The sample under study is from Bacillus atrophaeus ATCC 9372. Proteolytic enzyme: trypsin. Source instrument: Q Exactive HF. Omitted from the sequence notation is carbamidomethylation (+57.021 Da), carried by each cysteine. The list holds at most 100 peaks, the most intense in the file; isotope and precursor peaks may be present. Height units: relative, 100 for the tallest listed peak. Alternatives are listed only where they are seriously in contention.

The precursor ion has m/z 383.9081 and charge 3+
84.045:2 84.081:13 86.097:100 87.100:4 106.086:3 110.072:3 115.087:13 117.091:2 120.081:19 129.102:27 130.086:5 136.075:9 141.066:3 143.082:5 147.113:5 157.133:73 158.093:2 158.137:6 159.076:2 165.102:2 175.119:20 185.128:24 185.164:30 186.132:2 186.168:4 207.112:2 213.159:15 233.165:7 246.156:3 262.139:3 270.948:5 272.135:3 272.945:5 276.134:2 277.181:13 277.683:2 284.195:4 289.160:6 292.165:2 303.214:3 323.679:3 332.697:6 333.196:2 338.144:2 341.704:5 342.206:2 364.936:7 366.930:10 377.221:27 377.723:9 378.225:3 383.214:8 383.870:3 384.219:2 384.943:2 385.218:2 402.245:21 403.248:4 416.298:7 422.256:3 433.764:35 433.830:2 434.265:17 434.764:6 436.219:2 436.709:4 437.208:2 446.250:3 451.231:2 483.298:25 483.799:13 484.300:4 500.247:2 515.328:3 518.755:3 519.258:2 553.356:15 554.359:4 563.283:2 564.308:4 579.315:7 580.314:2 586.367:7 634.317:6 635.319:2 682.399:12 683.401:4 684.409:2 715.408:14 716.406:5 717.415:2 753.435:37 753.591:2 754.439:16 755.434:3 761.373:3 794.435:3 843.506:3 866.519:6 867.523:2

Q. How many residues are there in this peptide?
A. The peptide is 10 residues long.

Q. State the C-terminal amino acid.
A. R = arginine.

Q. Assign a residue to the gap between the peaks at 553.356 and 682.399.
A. The difference is 129.043, which corresponds to glutamate (E), residue mass 129.043.

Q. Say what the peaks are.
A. 86.097 -> imm. L/I, 157.133 -> a(2), 753.435 -> y(6), 433.764 -> y(7)^2+, 185.164 -> internal-IV-CO, 377.221 -> y(6)^2+, 483.298 -> y(8)^2+, 185.128 -> b(2), 175.119 -> y(1), 434.265 -> y(7)^2+ M+1, 754.439 -> y(6) M+1, 213.159 -> internal-IV, 553.356 -> y(4), 84.081 -> imm. K-NH3, 483.799 -> y(8)^2+ M+1, 277.181 -> y(4)^2+, 682.399 -> y(5), 377.723 -> y(6)^2+ M+1, 416.298 -> y(3), 158.137 -> a(2) M+1, 332.697 -> y(5)-H2O^2+, 866.519 -> y(7), 434.764 -> y(7)^2+ M+2, 341.704 -> y(5)^2+, 554.359 -> y(4) M+1, 87.100 -> imm. L/I M+1, 186.168 -> internal-IV-CO M+1, 683.401 -> y(5) M+1, 484.300 -> y(8)^2+ M+2, 284.195 -> b(3), 110.072 -> imm. H, 303.214 -> y(2), 378.225 -> y(6)^2+ M+2, 333.196 -> y(5)-H2O^2+ M+1, 867.523 -> y(7) M+1, 451.231 -> internal-LAEH, 84.045 -> imm. E-H2O, 277.683 -> y(4)^2+ M+1, 158.093 -> y(1)-NH3, 342.206 -> y(5)^2+ M+1, 186.132 -> b(2) M+1, 338.144 -> internal-AEH, 684.409 -> y(5) M+2

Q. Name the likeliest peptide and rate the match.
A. AIVLAEHLKR (confidence 99%)
Further peaks fit a co-eluting peptide: AAYKEAILNR, 3+, precursor 383.55. Ions: 143.082 -> b(2), 289.160 -> y(2), 402.245 -> y(3), 515.328 -> y(4), 563.283 -> b(5), 586.367 -> y(5), 634.317 -> b(6), 715.408 -> y(6), 843.506 -> y(7)